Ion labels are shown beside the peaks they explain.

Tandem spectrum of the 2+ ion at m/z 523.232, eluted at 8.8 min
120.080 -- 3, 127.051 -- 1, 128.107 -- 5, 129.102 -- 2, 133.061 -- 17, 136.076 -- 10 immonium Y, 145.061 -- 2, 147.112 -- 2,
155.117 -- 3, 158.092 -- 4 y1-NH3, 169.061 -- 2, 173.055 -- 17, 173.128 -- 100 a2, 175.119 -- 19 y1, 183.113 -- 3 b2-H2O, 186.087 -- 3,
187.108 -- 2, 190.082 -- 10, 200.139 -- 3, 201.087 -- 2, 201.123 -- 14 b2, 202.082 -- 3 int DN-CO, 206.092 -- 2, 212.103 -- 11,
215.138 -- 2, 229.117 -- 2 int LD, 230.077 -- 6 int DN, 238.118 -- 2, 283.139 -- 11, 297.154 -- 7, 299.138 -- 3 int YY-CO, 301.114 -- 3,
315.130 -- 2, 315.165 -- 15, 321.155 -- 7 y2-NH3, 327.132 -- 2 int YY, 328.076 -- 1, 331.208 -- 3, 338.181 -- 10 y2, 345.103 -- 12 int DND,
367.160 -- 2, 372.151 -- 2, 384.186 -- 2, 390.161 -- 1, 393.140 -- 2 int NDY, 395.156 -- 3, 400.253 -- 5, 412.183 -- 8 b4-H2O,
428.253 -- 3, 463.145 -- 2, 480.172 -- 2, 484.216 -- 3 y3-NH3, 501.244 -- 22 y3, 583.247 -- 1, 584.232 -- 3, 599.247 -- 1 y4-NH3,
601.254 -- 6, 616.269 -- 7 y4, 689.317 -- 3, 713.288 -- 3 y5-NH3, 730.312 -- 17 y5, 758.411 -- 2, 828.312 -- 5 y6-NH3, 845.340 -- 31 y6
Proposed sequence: SLDNDYYR 99%
PTMs: none
Formula: C45H64N12O17
Calculated mass: 1044.4512 Da
Explained intensity: 64%
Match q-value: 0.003
Peptide ends: one end was not made by the enzyme

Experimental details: The proteins underwent trypsin digestion. Setup: Q Exactive HF, HCD.